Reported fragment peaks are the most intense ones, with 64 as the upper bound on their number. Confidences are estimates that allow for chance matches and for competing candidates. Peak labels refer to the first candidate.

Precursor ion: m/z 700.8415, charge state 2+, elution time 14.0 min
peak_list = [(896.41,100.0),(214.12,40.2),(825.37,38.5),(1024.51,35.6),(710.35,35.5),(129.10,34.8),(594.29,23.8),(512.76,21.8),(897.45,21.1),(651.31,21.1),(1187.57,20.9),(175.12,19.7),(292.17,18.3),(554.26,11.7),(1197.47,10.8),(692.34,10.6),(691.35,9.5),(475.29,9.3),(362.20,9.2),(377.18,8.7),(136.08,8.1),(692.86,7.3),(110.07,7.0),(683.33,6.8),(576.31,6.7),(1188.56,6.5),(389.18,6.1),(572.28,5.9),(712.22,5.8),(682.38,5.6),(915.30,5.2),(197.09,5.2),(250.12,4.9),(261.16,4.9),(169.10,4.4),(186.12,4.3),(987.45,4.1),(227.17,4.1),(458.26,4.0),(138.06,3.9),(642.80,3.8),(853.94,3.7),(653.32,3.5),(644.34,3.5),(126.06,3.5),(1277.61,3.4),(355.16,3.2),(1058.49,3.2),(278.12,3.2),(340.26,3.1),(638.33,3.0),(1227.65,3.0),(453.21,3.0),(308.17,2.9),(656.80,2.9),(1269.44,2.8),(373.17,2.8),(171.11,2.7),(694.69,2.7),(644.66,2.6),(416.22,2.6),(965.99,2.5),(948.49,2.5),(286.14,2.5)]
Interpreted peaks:
| m/z | ion |
|---|---|
| 175.12 | y1 +R |
| 453.21 | y3 +YD |
| 554.26 | y4 +T |
| 653.32 | y5 +V |
| 710.35 | y6 +G |
| 825.37 | y7 +D |
| 896.41 | y8 +A |
| 1024.51 | y9 +K |
| 512.76 | y9^2 |
| 1187.57 | y10 +Y |
| 594.29 | y10^2 |
| 651.31 | y11^2 +N |
| 214.12 | b2 +VN |
| 377.18 | b3 +Y |
| 576.31 | b5 +KA |
| 691.35 | b6 +D |
| 642.80 | y11-17^2 |
| 197.09 | b2-17 |
| 186.12 | a2 |
| 250.12 | NY-28 internal |
| 278.12 | NY internal |
| 292.17 | YK internal |
| 373.17 | DGVT internal |
| 136.08 | imm(Y) |
Assignment: VNYKADGVTYDR 99%
Elemental formula: C61H93N17O21; Error: -3.4 ppm; Explained intensity: 66%; Source protein: Glycosyl hydrolase (Amuc_1120, B2UR61); Observed mass: 1399.668 Da; Order taken from the database: Y10-D11

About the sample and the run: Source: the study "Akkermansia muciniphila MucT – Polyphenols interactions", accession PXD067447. This sample is of Akkermansia muciniphila ATCC BAA-835 origin. Enzymatic digestion was performed using trypsin. Instrument and fragmentation method: Orbitrap Exploris 480, HCD.